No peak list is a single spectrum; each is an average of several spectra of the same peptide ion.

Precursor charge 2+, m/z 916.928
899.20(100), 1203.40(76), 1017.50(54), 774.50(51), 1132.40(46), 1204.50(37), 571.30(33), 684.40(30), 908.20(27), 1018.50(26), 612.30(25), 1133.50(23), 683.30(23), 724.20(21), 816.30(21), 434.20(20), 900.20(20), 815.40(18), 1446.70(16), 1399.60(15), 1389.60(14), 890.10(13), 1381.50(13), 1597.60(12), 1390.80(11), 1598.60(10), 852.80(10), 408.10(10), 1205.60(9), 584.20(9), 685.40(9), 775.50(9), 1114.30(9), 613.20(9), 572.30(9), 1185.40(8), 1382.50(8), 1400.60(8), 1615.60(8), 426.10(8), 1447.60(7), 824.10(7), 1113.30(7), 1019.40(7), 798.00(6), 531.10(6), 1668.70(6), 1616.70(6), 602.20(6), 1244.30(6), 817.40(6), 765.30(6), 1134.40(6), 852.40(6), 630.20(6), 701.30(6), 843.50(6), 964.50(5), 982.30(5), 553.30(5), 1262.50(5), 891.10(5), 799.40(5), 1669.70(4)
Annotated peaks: 434.20 = y4 | 571.30 = y5 | 684.40 = y6 | 815.40 = y7 | 1017.50 = y9 | 1132.40 = y10 | 1203.40 = y11 | 1389.60 = y12 | 1446.70 = y13 | 774.50 = y14++ | 824.10 = y15++ | 852.40 = y16++ | 630.20 = b6 | 701.30 = b7 | 816.30 = b8 | 1262.50 = b12 | 1399.60 = b13 | 1615.60 = b15 | 553.30 = y5-H2O | 765.30 = y14-H2O++ | 843.50 = y16-H2O++ | 426.10 = b5-H2O | 612.30 = b6-H2O | 683.30 = b7-H2O | 1597.60 = b15-H2O | 1668.70 = b16-H2O | 908.20 = precursor-H2O++ | 572.30 = y5 isotope | 613.20 = b6-H2O isotope | 685.40 = y6 isotope | 817.40 = b8 isotope | 1133.50 = y10 isotope | 1204.50 = y11 isotope | 1400.60 = b13 isotope | 1447.60 = y13 isotope | 1598.60 = b15-H2O isotope | 1616.70 = b15 isotope | 1669.70 = b16-H2O isotope
Sequence: EGVTGWADTTMLHSEAK
ID confidence: 99%
Mods: none
Formula: C78H121N21O28S
Explained intensity: 67%
Backbone bonds with an ion: 13 of 16
Protein: Bifunctional polyhydroxybutyrate synthase / ABC transporter periplasmic binding protein (ydcS, P76108)
Position in protein: 278-294
Species: Escherichia coli
Stretches of unproven order: S14-E15, A16-K17

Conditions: Material from Escherichia coli was analysed. Fragment ions were generated by CID. Expect fragment mass errors of up to 0.5 m/z.